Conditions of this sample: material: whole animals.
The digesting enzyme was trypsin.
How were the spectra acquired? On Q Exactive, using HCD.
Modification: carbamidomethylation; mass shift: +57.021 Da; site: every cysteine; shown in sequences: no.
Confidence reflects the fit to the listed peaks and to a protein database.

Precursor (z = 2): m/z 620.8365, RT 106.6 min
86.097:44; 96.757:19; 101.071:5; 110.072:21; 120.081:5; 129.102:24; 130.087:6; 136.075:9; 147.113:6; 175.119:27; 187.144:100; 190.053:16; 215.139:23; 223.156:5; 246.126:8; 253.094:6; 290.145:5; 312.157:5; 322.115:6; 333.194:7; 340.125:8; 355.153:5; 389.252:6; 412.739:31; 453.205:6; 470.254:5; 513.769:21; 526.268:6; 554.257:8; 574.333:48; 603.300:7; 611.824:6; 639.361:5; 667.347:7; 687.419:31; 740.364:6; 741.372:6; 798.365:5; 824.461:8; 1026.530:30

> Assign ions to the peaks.
175.12 y1
389.25 y3
574.33 y5
687.42 y6
824.46 y7
412.74 y7(2+)
470.25 y8(2+)
1026.53 y9
513.77 y9(2+)
215.14 b2
554.26 b5
667.35 b6
187.14 a2
611.82 precursor-H2O(2+)
253.09 internal-DH
322.12 internal-SDH-H2O
340.13 internal-SDH
86.10 imm. L/I
101.07 imm. Q
110.07 imm. H

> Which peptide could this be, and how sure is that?
TLSDHIGQLTR
Assignment confidence: 99%

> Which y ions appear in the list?
y1, y3, y5, y6, y7, y8 and y9.

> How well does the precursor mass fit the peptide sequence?
From the calculated m/z, 620.8359, an error of +1.0 ppm follows.